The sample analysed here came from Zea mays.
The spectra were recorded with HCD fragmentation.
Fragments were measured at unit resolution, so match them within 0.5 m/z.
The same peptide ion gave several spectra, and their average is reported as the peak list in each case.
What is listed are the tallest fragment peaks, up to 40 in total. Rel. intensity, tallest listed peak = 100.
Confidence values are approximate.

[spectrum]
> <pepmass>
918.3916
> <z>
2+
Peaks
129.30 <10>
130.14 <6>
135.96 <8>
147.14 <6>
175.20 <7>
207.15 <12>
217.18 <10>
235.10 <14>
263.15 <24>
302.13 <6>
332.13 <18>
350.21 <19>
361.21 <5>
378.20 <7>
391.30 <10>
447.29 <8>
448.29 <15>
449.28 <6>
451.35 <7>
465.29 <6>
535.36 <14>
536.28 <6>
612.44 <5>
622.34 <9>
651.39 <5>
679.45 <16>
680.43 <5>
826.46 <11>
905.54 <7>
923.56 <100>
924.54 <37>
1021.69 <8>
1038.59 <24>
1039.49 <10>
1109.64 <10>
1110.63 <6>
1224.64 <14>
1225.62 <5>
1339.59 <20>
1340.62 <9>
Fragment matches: y1 = 147.14, y3 = 391.30, y4 = 448.29, y5 = 535.36, y6 = 622.34, y7 = 679.45, y8 = 826.46, y9 = 923.56, y10 = 1038.59, y11 = 1109.64, y12 = 1224.64, y13 = 1339.59, b2 = 263.15, b3 = 350.21, b5 = 612.44, y1-18 = 129.30, y9-18 = 905.54, b3-18 = 332.13, a2 = 235.10, y4 iso1 = 449.28, y5 iso1 = 536.28, y7 iso1 = 680.43, y9 iso1 = 924.54, y10 iso1 = 1039.49, y11 iso1 = 1110.63, y12 iso1 = 1225.62, y13 iso1 = 1340.62
Peptide: FDSFDDADPFGSSGPFK
Confidence: very strong
PTMs: none; Formula: C84H110N18O29; Calculated mass: 1834.7686 Da; Bond coverage: 14 of 16